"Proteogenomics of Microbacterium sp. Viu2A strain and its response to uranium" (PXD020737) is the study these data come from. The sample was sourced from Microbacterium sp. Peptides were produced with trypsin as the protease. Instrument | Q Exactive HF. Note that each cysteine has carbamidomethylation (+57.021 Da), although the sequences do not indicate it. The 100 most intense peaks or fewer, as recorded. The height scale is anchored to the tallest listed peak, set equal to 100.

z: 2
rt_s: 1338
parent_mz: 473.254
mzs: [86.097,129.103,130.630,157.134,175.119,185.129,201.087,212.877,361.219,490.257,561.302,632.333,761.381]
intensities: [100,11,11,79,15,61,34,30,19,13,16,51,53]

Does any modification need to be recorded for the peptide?
No, there is none to report.

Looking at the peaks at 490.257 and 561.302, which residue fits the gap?
The separation is 71.045, consistent with alanine (A) at residue mass 71.037.

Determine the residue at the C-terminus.
Residue: arginine (R).

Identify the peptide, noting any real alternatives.
LAEAAESVR - near certain, 99%

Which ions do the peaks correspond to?
y1 +R at 175.12; y3 +SV at 361.22; y4 +E at 490.26; y5 +A at 561.30; y6 +A at 632.33; y7 +E at 761.38; b2 +LA at 185.13; a2 at 157.13; internal AE at 201.09; Imm-L/I at 86.10